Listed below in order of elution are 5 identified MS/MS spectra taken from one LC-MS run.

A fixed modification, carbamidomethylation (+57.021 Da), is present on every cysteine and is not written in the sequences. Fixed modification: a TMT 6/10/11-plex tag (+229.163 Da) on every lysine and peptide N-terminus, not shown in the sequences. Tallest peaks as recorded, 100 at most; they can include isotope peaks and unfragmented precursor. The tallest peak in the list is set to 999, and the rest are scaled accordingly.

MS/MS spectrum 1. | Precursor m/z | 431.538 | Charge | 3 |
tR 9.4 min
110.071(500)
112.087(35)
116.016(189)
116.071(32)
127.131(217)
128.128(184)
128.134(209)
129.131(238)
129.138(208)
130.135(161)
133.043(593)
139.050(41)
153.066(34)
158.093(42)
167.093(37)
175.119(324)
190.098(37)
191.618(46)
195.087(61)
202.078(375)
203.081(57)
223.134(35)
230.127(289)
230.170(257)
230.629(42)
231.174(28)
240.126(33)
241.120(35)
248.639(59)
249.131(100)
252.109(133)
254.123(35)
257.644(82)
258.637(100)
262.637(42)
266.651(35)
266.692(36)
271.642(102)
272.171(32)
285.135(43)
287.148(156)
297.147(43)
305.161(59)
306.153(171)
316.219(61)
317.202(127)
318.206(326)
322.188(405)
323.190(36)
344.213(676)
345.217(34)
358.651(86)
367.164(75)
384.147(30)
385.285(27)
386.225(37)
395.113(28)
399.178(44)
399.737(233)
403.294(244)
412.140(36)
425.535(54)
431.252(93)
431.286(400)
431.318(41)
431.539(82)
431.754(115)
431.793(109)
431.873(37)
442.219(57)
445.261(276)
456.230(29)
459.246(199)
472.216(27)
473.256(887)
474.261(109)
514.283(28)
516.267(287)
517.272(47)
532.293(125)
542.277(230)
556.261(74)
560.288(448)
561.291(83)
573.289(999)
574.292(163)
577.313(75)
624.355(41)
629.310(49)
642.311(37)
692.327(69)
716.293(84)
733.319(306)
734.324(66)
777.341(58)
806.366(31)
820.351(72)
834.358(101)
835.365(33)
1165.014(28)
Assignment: NESCGGHFR
Confidence: confident, 99%
Explained intensity: 73% | Measured neutral mass: 1291.592 Da
Fragment annotation:
  110.071 imm H
  112.087 imm R-NH3
  127.131 tag reporter
  128.128 tag reporter
  128.134 tag reporter
  129.131 tag reporter
  129.138 tag reporter
  130.135 tag reporter
  133.043 imm C(cam)
  158.093 y1-NH3
  167.093 GH-CO internal
  175.119 y1
  195.087 GH internal
  230.127 y3++
  230.170 tag ion
  230.629 y3++ isotope
  231.174 tag ion isotope
  252.109 GGH internal
  258.637 y4++
  285.135 HF internal
  287.148 y5++
  305.161 y2-NH3
  316.219 a1
  322.188 y2
  323.190 y2 isotope
  344.213 b1
  345.217 b1 isotope
  358.651 y6-NH3++
  367.164 y6++
  399.178 GGHF internal
  412.140 CGGH internal
  425.535 parent-H2O+++
  431.539 parent+++
  431.873 parent+++ isotope
  442.219 y3-NH3
  445.261 a2
  456.230 b2-NH3
  459.246 y3
  473.256 b2
  474.261 b2 isotope
  516.267 y4
  517.272 y4 isotope
  532.293 a3
  542.277 b3-H2O
  556.261 y5-NH3
  560.288 b3
  561.291 b3 isotope
  573.289 y5
  574.292 y5 isotope
  716.293 y6-NH3
  733.319 y6
  734.324 y6 isotope
  777.341 b5
  806.366 a6
  820.351 y7
  834.358 b6
  835.365 b6 isotope

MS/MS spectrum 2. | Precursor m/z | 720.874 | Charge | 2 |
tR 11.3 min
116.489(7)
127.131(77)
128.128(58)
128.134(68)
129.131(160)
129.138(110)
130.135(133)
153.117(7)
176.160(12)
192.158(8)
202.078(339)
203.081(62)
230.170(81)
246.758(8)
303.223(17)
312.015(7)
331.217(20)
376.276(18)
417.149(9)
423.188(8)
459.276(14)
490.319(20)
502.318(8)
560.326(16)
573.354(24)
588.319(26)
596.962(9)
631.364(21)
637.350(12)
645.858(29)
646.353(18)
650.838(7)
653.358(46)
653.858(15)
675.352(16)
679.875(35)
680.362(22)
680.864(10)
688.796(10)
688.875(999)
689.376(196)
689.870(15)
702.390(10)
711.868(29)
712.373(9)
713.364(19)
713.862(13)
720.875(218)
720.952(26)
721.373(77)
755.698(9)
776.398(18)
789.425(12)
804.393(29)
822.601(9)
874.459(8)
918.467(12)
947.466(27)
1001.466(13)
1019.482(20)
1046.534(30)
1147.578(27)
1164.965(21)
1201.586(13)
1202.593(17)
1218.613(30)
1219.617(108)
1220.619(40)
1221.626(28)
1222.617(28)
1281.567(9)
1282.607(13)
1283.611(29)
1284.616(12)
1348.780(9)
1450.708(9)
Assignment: TQESEM(ox)NK
Confidence: probable, 90%
Explained intensity: 67% | Measured neutral mass: 1439.733 Da
Fragment annotation:
  127.131 tag reporter
  128.128 tag reporter
  128.134 tag reporter
  129.131 tag reporter
  129.138 tag reporter
  130.135 tag reporter
  230.170 tag ion
  303.223 a1
  331.217 b1
  376.276 y1
  459.276 b2
  490.319 y2
  560.326 a3
  573.354 y3-CH4SO
  588.319 b3
  637.350 y3
  675.352 b4
  688.875 parent-CH4SO++
  689.376 parent-CH4SO++ isotope
  711.868 parent-H2O++
  712.373 parent-H2O++ isotope
  720.875 parent++
  721.373 parent++ isotope
  776.398 a5
  789.425 y5-CH4SO
  804.393 b5
  918.467 y6-CH4SO
  1046.534 y7-CH4SO

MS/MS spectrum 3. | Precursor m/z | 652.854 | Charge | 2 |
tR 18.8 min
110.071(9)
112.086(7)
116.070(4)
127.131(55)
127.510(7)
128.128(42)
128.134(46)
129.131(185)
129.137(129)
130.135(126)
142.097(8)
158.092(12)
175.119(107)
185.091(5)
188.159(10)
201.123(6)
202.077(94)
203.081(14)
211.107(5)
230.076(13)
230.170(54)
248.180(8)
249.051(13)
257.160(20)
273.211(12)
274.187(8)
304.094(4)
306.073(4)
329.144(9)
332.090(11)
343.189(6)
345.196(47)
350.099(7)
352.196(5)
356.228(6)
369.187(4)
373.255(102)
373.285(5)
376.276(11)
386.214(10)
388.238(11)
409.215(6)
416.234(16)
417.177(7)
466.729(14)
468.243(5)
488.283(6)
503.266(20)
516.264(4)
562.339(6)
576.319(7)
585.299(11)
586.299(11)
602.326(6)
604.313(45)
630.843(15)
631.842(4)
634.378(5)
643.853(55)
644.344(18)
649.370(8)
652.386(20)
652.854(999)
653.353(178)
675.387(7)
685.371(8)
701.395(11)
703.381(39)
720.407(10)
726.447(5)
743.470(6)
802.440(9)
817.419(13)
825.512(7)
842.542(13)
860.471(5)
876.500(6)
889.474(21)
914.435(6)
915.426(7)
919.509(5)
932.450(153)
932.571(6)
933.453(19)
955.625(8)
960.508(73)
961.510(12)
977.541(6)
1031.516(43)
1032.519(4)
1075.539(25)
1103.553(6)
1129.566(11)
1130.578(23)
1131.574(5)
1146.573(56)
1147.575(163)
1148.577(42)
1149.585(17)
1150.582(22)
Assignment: DASTVNDVVR
Confidence: confident, 99%
Explained intensity: 78% | Measured neutral mass: 1303.693 Da
Fragment annotation:
  112.086 imm R-NH3
  127.131 tag reporter
  128.128 tag reporter
  128.134 tag reporter
  129.131 tag reporter
  129.137 tag reporter
  130.135 tag reporter
  158.092 y1-NH3
  175.119 y1
  201.123 TV internal
  230.076 ND internal
  230.170 tag ion
  257.160 y2-NH3
  274.187 y2
  329.144 VND internal
  345.196 b1
  356.228 y3-NH3
  373.255 y3
  388.238 a2
  416.234 b2
  488.283 y4
  503.266 b3
  576.319 a4
  585.299 y5-NH3
  602.326 y5
  604.313 b4
  643.853 parent-H2O++
  644.344 parent-NH3++
  652.854 parent++
  653.353 parent++ isotope
  675.387 a5
  685.371 b5-H2O
  701.395 y6
  703.381 b5
  802.440 y7
  817.419 b6
  889.474 y8
  914.435 b7-H2O
  915.426 b7-NH3
  932.450 b7
  933.453 b7 isotope
  960.508 y9
  961.510 y9 isotope
  1031.516 b8
  1032.519 b8 isotope
  1130.578 b9
  1131.574 b9 isotope

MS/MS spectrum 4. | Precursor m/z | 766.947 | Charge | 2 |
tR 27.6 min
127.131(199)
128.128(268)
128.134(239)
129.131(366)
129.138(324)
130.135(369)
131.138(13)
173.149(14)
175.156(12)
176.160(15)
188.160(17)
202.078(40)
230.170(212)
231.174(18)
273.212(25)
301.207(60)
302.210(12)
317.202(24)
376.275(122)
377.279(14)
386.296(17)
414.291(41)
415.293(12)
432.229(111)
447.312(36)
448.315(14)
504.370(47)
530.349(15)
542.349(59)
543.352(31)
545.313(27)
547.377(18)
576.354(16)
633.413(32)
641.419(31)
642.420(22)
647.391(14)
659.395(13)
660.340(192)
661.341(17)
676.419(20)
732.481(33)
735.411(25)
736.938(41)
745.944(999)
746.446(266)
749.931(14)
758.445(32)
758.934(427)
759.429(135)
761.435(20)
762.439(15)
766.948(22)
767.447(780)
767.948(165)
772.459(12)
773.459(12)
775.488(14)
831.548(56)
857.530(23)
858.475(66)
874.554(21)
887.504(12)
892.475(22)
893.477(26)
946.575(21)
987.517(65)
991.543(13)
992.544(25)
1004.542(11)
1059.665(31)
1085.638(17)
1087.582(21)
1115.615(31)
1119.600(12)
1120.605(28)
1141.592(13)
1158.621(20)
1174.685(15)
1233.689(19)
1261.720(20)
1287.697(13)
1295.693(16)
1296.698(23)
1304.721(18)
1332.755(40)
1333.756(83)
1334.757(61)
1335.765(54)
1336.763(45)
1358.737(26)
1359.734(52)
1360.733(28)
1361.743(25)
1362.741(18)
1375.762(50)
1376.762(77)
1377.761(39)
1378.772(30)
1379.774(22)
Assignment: AIQVMNAEAK
Confidence: probable, 90%
Explained intensity: 36% | Measured neutral mass: 1531.879 Da
Fragment annotation:
  127.131 tag reporter
  128.128 tag reporter
  128.134 tag reporter
  129.131 tag reporter
  129.138 tag reporter
  130.135 tag reporter
  131.138 tag reporter
  230.170 tag ion
  231.174 tag ion isotope
  273.212 a1
  301.207 b1
  302.210 b1 isotope
  376.275 y1
  377.279 y1 isotope
  386.296 a2
  414.291 b2
  415.293 b2 isotope
  447.312 y2
  448.315 y2 isotope
  542.349 b3
  543.352 b3 isotope
  576.354 y3
  641.419 b4
  642.420 b4 isotope
  647.391 y4
  761.435 y5
  762.439 y5 isotope
  766.948 parent++
  772.459 b5
  773.459 b5 isotope
  892.475 y6
  991.543 y7
  1119.600 y8

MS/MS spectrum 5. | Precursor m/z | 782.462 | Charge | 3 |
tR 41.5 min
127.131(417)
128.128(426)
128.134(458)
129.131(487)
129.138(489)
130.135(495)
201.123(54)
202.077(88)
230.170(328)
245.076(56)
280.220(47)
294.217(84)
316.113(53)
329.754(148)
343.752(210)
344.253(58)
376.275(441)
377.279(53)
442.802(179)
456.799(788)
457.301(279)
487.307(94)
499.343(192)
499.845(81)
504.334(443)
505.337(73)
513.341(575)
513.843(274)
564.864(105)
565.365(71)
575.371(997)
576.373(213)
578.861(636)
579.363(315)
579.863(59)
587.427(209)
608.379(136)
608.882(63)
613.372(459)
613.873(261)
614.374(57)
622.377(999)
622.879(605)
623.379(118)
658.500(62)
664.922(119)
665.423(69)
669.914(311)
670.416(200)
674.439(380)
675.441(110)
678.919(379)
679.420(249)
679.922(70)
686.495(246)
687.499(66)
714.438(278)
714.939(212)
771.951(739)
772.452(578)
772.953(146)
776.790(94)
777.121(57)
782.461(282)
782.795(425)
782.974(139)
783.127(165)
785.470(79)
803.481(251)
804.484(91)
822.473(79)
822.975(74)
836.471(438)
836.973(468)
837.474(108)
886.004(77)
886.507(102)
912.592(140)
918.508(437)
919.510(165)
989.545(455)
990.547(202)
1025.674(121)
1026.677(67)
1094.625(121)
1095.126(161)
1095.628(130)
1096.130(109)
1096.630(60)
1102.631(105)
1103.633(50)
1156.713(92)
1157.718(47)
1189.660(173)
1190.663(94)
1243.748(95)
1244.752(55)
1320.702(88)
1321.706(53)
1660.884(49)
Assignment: KVPEIMSLADEVAQK
Confidence: confident, 99%
Explained intensity: 90% | Measured neutral mass: 2344.364 Da
Fragment annotation:
  127.131 tag reporter
  128.128 tag reporter
  128.134 tag reporter
  129.131 tag reporter
  129.138 tag reporter
  130.135 tag reporter
  201.123 SL internal
  230.170 tag ion
  245.076 DE internal
  294.217 b1++
  316.113 ADE internal
  343.752 b2++
  344.253 b2++ isotope
  376.275 y1
  377.279 y1 isotope
  456.799 b4++
  457.301 b4++ isotope
  487.307 y2-NH3
  504.334 y2
  505.337 y2 isotope
  513.341 b5++
  513.843 b5++ isotope
  575.371 y3
  576.373 y3 isotope
  578.861 b6++
  579.363 b6++ isotope
  579.863 b6++ 2nd isotope
  587.427 b1
  613.372 b7-H2O++
  613.873 b7-H2O++ isotope
  614.374 b7-H2O++ 2nd isotope
  622.377 b7++
  622.879 b7++ isotope
  623.379 b7++ 2nd isotope
  658.500 a2
  669.914 b8-H2O++
  670.416 b8-H2O++ isotope
  674.439 y4
  675.441 y4 isotope
  678.919 b8++
  679.420 b8++ isotope
  679.922 b8++ 2nd isotope
  686.495 b2
  687.499 b2 isotope
  714.438 b9++
  714.939 b9++ isotope
  771.951 b10++
  772.452 b10++ isotope
  772.953 b10++ 2nd isotope
  776.790 parent-NH3+++
  777.121 parent-NH3+++ isotope
  782.461 parent+++
  782.795 parent+++ isotope
  783.127 parent+++ 2nd isotope
  785.470 y5-H2O
  803.481 y5
  804.484 y5 isotope
  836.471 b11++
  836.973 b11++ isotope
  837.474 b11++ 2nd isotope
  886.004 b12++
  886.507 b12++ isotope
  912.592 b4
  918.508 y6
  919.510 y6 isotope
  989.545 y7
  990.547 y7 isotope
  1025.674 b5
  1026.677 b5 isotope
  1102.631 y8
  1103.633 y8 isotope
  1156.713 b6
  1157.718 b6 isotope
  1189.660 y9
  1190.663 y9 isotope
  1243.748 b7
  1244.752 b7 isotope
  1320.702 y10
  1321.706 y10 isotope

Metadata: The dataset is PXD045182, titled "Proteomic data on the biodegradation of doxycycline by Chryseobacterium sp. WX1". Derived from Chryseobacterium sp. P567. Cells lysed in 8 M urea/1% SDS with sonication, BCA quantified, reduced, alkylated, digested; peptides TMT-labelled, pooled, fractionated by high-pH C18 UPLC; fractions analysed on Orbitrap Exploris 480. Experimental condition: strain: WX1; material: cells; time: 24 h; medium: doxycycline degradation medium. Digest: trypsin. Acquisition: HCD on Orbitrap Exploris 480.